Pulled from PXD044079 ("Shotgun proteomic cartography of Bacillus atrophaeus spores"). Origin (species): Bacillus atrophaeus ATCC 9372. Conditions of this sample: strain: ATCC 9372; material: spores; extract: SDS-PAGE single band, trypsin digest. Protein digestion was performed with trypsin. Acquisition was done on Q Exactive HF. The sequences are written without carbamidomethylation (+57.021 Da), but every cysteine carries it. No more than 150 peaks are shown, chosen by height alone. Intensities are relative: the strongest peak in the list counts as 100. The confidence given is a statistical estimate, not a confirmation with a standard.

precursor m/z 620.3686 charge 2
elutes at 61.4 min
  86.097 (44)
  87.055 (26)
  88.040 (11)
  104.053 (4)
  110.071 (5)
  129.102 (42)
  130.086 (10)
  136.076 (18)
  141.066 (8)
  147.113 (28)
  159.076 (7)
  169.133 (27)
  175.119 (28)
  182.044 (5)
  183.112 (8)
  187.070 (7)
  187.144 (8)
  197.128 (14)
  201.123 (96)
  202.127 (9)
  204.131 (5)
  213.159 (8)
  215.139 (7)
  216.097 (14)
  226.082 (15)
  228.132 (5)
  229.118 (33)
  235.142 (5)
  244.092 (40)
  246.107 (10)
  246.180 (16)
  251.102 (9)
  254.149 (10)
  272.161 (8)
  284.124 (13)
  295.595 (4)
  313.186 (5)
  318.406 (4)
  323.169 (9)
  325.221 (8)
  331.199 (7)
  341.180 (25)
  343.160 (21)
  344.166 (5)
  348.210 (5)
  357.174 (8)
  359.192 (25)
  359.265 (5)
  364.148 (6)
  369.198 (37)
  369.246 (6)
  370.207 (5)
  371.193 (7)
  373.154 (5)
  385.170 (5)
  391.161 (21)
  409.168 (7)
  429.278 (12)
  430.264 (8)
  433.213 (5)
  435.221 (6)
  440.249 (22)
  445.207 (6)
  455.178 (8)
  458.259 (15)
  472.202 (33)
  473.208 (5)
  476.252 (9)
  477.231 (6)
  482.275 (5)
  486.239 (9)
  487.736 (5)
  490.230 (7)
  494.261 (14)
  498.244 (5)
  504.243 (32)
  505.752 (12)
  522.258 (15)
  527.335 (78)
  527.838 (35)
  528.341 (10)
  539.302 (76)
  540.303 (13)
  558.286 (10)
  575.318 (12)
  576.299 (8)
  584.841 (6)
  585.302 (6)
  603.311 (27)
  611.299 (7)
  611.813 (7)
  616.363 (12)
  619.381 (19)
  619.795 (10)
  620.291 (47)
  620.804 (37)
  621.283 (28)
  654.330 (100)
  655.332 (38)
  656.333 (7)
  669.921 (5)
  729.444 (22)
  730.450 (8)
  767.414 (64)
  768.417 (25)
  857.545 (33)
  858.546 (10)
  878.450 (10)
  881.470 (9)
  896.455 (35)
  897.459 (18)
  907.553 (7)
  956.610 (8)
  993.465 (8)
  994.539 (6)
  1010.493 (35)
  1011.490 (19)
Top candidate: ADPVKIEQIVK
Est. probability: 0.99
Calculated monoisotopic mass: 1238.7234 Da
Mass error: -0.6 ppm
Backbone bonds with an ion: 9 of 10
Species: Bacillus atrophaeus
Fragment annotation:
| m/z | ion |
|---|---|
| 86.097 | immonium L/I |
| 88.040 | immonium D |
| 129.102 | y1-H2O |
| 130.086 | y1-NH3 |
| 147.113 | y1 |
| 159.076 | a2 |
| 187.070 | b2 |
| 246.180 | y2 |
| 284.124 | b3 |
| 325.221 | int(PVK) |
| 359.265 | y3 |
| 371.193 | int(IEQ) |
| 429.278 | y7^2+ |
| 440.249 | int(DPVK) |
| 494.261 | b5-NH3 |
| 527.335 | y9^2+ |
| 527.838 | y9^2+ isotope |
| 528.341 | y9^2+ 2nd isotope |
| 584.841 | y10^2+ |
| 616.363 | y5 |
| 729.444 | y6 |
| 730.450 | y6 isotope |
| 857.545 | y7 |
| 858.546 | y7 isotope |
| 881.470 | b8 |
| 956.610 | y8 |
| 994.539 | b9 |
Likely co-fragmented peptide: DLNEIDGIGHR [z=2] - y1 175.119, b2 229.118, b3 343.160, y3 369.198, b4 472.202, y5 539.302, y6 654.330, y7 767.414, y8 896.455, y9 1010.493